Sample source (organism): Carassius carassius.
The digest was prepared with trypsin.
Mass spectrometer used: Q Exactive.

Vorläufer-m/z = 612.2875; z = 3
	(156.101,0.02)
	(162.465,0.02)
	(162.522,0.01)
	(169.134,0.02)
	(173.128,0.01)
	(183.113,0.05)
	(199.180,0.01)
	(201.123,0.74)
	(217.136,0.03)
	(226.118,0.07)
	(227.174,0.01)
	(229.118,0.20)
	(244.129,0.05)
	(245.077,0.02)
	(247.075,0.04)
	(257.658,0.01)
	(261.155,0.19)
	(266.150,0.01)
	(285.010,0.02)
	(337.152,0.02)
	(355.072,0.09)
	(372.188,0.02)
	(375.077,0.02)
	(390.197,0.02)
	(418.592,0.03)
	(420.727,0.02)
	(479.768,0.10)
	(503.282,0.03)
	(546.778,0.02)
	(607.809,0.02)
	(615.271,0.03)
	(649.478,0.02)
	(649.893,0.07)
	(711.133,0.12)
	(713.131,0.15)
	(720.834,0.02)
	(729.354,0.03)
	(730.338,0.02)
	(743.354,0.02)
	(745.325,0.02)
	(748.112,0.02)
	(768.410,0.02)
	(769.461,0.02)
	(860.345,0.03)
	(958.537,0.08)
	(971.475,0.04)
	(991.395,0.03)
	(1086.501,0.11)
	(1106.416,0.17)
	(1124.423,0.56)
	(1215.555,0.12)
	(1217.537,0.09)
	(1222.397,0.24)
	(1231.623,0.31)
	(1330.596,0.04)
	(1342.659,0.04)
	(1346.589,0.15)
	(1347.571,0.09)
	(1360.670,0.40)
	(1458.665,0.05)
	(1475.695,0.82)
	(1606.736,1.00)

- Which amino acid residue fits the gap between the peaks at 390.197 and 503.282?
  A residue mass of 113.084, that of leucine or isoleucine (L/I), matches the observed gap of 113.085.

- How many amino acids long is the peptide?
  Peptide length = 16 residues.

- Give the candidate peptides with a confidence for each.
  1. DLMDEGTDARDILENK - high, 99%

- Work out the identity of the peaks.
  y2 261.16, y3 390.20, y4 503.28, y8 958.54, y8++ 479.77, y11 1231.62, y12 1360.67, y13 1475.70, y14 1606.74, b2 229.12, y2-NH3 244.13, y3-H2O 372.19, y11-NH3++ 607.81, y12-H2O 1342.66, y13-NH3 1458.67, a2 201.12, internal IL-CO 199.18, internal IL 227.17, internal DE 245.08, internal MD 247.08

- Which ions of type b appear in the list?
  b2.

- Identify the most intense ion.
  The annotation at m/z 1606.736 is y14, which stands for the last 14 residues (MDEGTDARDILENK), charge 1+.

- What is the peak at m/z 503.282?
  m/z 503.282, ion y4, the last 4 residues (LENK), charge 1+.